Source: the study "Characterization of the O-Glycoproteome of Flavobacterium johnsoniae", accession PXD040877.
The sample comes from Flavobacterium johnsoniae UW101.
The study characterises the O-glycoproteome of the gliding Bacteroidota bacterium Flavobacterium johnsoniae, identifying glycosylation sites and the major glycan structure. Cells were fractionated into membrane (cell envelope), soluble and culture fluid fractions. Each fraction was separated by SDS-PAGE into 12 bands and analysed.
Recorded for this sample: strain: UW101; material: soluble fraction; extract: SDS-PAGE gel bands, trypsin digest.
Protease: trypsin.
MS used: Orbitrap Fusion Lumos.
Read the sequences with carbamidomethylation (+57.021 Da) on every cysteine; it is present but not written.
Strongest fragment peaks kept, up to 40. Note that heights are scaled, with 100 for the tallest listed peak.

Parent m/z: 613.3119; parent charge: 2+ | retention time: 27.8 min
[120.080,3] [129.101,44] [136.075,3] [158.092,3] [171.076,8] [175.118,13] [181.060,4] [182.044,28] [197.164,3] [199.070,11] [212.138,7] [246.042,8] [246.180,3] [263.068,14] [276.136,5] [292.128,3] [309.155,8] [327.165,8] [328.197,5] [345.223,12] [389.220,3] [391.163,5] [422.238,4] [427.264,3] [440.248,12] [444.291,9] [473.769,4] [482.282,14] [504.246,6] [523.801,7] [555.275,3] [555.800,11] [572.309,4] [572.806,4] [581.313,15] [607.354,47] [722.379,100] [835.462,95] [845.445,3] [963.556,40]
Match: DM[+15.9949]KIDYVGIR (almost certain, 99%)
Cleavages seen: 8 of 9 | Taxon: Flavobacterium johnsoniae | Observed mass: 1224.609 Da
Fragment ions: imm. Y (136.075), y1-NH3 (158.092), y1 (175.118), b2-CH4SO (199.070), b2 (263.068), internal M[+15.9949]K (276.136), b3-CH4SO (327.165), y3-NH3 (328.197), y3 (345.223), internal M[+15.9949]KI (389.220), b3 (391.163), y4-NH3 (427.264), b4-CH4SO (440.248), y4 (444.291), y8-NH3++ (473.769), y8++ (482.282), b4 (504.246), y9-CH4SO++ (523.801), b5-CH4SO (555.275), y9++ (555.800), p-CH4SO++ (581.313), y5 (607.354), y6 (722.379), y7 (835.462), y8 (963.556)